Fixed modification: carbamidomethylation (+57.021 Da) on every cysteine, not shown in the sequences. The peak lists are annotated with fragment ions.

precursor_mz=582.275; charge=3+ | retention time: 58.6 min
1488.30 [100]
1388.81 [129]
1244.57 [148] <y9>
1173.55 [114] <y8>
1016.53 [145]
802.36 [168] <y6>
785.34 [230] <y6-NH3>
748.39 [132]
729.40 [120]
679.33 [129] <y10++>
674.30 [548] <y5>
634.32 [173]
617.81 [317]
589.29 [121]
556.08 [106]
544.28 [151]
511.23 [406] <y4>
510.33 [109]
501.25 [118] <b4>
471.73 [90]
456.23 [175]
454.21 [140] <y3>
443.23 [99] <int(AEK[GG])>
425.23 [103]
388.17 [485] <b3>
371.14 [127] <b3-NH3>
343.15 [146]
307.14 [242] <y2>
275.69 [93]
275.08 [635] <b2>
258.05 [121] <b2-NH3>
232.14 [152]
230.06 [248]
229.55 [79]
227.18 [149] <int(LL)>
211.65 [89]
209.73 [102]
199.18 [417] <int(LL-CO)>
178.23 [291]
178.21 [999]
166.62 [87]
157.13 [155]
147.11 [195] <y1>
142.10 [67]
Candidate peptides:
1. CNLLAEK[GG]QYGFCK (99%)
Modified residues: a diglycine remnant of ubiquitin on K7
Calculated monoisotopic mass: 1743.8073 Da
Intensity explained: 50%
Cleavages seen: 10 of 12
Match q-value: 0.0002

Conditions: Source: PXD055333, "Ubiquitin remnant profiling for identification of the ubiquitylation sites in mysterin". The specimen is from Homo sapiens. Recorded for this sample: strain: HEK293T; material: cells; genotype: mysterin ATPase mutant (K2426A/K2775A) overexpression; extract: K-ε-GG ubiquitin remnant peptide enrichment. Cleavage enzyme: trypsin. How were the spectra acquired? On Orbitrap Fusion Lumos, using HCD.